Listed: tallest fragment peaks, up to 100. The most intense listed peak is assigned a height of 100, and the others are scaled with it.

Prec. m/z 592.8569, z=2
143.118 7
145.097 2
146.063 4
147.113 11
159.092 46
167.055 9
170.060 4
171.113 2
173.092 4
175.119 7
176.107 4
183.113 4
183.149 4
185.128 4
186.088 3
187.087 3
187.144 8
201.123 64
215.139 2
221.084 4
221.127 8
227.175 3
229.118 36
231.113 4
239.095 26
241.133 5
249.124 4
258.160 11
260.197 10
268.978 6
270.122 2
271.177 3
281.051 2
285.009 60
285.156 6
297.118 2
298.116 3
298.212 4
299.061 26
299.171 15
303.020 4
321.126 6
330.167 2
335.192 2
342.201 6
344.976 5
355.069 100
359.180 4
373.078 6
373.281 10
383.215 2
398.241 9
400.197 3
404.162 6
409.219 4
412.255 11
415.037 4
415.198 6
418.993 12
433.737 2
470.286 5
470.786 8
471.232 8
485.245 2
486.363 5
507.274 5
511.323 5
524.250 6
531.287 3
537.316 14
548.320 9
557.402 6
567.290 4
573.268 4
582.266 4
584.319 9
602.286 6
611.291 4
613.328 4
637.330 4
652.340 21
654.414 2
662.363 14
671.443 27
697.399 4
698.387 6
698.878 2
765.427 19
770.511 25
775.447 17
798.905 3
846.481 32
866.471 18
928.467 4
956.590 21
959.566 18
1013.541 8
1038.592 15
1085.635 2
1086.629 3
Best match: VEWVNALILK 0.99
Mods: none | Explained intensity: 34% | Stretches of unproven order: none
Marked peaks:
147.113	y1
159.092	imm(W)
201.123	a2
229.118	b2
260.197	y2
285.156	internal-VNA
298.212	internal-ALI
299.171	internal-NAL
373.281	y3
398.241	internal-VNAL
400.197	internal-WVN
412.255	internal-NALI
415.198	b3
470.286	y8-NH3^2
471.232	internal-WVNA
486.363	y4
557.402	y5
654.414	y6-NH3
671.443	y6
770.511	y7
956.590	y8
1038.592	b9
1085.635	y9

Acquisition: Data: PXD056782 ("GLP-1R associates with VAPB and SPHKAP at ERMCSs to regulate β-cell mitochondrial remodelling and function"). The sample derives from Rattus norvegicus. Sample details: material: beta cell line (insulinoma cells); extract: anti-FLAG co-immunoprecipitate, on-bead tryptic digest. Protease used: trypsin. Acquired on Q Exactive with HCD.